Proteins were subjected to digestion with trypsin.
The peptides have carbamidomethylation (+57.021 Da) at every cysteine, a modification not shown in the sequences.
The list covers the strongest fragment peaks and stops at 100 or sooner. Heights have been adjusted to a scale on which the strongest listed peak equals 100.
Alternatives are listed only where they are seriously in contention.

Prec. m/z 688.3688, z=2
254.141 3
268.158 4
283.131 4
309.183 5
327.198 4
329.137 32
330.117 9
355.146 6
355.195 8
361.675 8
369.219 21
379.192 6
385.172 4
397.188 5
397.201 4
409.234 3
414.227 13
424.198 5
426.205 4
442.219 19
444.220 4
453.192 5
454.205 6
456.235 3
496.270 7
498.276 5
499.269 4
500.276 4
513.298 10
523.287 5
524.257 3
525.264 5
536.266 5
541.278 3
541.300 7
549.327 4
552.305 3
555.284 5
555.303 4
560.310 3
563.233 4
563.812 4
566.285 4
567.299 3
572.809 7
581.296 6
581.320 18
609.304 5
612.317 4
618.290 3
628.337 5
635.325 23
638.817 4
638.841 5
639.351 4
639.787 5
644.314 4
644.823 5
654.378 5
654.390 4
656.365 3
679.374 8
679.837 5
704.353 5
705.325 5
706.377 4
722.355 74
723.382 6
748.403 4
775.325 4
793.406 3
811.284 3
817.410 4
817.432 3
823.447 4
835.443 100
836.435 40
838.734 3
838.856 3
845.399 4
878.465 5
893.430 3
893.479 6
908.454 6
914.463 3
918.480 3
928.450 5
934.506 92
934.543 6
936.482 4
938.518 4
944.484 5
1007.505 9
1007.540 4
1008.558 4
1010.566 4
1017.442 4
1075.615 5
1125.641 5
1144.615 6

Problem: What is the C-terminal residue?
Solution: Arginine, symbol R.

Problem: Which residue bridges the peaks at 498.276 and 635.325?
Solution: The gap comes to 137.049. The residue that fits is histidine (H), residue mass 137.059.

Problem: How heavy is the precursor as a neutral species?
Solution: First m/z − 1.00728, then × 2: 1374.723 Da.

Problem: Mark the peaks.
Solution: y3 (369.219) | y4 (498.276) | y5 (635.325) | y6 (722.355) | y7 (835.443) | y8 (934.506) | y10^2 (581.320) | y11^2 (638.841) | b5 (541.300) | b6 (654.378) | b8 (878.465) | b9 (1007.505) | y5-17 (618.290) | y6-18 (704.353) | y6-17 (705.325) | y7-18 (817.432) | y10-17 (1144.615) | y10-17^2 (572.809) | b5-18 (523.287) | a5 (513.298) | precursor-18^2 (679.374)

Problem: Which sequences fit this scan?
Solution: VDNIVISHEPPR (99%)

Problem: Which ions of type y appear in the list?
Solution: y3, y4, y5, y6, y7, y8, y10 and y11.